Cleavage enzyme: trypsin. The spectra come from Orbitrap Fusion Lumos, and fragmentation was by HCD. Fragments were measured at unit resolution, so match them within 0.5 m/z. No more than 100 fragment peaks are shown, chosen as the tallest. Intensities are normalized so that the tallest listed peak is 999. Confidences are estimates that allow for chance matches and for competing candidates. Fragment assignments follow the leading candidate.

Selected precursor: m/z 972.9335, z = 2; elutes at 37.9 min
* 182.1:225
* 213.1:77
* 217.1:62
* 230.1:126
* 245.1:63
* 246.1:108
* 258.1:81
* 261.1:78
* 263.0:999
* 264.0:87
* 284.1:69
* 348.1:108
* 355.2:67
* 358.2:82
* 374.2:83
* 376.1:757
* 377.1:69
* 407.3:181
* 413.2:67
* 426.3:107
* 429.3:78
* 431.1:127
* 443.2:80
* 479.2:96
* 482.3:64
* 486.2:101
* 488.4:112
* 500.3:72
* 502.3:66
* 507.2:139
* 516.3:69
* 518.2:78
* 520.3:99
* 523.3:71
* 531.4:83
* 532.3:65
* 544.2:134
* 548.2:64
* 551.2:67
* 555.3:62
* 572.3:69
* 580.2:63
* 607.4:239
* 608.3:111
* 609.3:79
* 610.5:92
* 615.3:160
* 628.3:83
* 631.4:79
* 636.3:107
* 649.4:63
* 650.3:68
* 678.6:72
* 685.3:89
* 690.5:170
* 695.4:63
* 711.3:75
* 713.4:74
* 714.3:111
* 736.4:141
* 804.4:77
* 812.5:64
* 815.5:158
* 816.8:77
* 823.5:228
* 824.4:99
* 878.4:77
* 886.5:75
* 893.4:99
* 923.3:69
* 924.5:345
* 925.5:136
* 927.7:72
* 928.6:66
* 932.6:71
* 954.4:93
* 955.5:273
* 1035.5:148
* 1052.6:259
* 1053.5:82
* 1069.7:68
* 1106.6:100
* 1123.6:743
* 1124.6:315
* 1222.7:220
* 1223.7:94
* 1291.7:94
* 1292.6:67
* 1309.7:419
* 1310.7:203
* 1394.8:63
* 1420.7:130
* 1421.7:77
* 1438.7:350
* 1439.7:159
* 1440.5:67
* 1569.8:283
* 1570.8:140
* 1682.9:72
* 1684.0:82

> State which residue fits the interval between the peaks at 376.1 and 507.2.
The separation is 131.1, consistent with methionine (M) at residue mass 131.0.

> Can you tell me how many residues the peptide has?
Number of residues: 17.

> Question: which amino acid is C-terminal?
It is lysine (K).

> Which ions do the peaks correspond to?
407.3 y3 +MEK; 520.3 y4 +L; 607.4 y5 +S; 736.4 y6 +E; 823.5 y7 +S; 924.5 y8 +T; 1052.6 y9 +Q; 1123.6 y10 +A; 1222.7 y11 +V; 1309.7 y12 +S; 1438.7 y13 +E; 1569.8 y14 +M; 1682.9 y15 +I; 263.0 b2 +DM[+15.9949]; 376.1 b3 +I; 507.2 b4 +M; 636.3 b5 +E; 893.4 b8 +SVA; 258.1 y2-H2O; 502.3 y4-H2O; 1035.5 y9-NH3; 1106.6 y10-NH3; 1291.7 y12-H2O; 1420.7 y13-H2O; 245.1 b2-H2O; 246.1 b2-NH3; 358.2 b3-H2O; 804.4 b7-H2O; 348.1 a3; 479.2 a4; 695.4 a6; 377.1 b3 13C; 824.4 y7 13C; 925.5 y8 13C; 1053.5 y9 13C; 1124.6 y10 13C; 1223.7 y11 13C; 1310.7 y12 13C; 1439.7 y13 13C; 1570.8 y14 13C; 1684.0 y15 13C

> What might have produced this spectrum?
1. DM[+15.9949]IMESVAQTSESLMEK | confident

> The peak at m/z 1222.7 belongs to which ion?
m/z 1222.7 corresponds to y11, i.e. the last 11 residues (VAQTSESLMEK), charge 1+.

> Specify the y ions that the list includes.
y3, y4, y5, y6, y7, y8, y9, y10, y11, y12, y13, y14 and y15.